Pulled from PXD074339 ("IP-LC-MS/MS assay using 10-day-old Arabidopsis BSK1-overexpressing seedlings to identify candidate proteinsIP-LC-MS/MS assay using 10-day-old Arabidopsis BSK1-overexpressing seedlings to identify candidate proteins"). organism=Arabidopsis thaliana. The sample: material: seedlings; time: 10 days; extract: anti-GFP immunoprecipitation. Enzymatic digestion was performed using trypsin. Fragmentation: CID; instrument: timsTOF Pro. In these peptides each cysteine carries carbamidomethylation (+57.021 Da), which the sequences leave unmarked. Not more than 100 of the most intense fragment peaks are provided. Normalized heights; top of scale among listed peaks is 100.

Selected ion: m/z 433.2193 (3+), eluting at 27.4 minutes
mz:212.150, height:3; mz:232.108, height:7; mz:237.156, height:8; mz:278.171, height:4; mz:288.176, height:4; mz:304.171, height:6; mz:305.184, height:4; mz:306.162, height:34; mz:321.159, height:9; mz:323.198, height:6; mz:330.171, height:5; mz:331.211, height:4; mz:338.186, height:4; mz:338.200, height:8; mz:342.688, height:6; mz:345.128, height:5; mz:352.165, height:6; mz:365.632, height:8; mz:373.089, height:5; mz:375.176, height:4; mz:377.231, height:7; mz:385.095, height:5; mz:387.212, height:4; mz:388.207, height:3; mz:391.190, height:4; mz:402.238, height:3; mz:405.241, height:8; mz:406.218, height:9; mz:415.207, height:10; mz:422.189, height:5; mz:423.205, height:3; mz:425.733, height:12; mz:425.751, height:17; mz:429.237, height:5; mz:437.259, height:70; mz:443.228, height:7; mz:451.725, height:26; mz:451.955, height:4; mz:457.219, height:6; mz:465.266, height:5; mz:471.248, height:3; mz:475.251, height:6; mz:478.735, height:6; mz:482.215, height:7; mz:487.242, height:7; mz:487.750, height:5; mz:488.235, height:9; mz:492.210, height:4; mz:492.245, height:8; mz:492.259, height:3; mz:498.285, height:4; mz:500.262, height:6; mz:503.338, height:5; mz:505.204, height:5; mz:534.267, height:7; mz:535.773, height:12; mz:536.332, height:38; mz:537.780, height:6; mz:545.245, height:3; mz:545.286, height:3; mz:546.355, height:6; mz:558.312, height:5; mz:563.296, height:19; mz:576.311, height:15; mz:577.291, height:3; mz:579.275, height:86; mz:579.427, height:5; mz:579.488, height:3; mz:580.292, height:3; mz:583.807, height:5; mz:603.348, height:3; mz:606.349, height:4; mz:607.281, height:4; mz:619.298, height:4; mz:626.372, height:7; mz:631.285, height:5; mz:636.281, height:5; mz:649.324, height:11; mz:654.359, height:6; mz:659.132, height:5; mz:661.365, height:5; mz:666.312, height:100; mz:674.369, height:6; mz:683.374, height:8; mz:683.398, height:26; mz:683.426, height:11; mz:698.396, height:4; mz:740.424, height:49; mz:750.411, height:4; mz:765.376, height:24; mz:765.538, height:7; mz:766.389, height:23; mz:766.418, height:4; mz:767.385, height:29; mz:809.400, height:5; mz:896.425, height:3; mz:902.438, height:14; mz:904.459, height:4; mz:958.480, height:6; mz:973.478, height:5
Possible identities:
1. NIPAHVSPCFR: firm, 99%
Formula: C57H88N18O15S; Theoretical neutral mass: 1296.6397 Da; Intensity explained: 28%; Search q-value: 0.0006; Precursor neutral mass: 1296.636 Da; Termini: one end was not made by the enzyme; Stretches of unproven order: N1-I2, C9-R11
Fragment annotation: 666.312: y5, 579.275: y4, 451.725: y7++, 765.376: y6, 902.438: y7, 535.773: y9++, 482.215: y3, 487.242: y8++, 478.735: y8-NH3++, 973.478: y8, 345.128: internal-SPC, 492.259: internal-PAHVS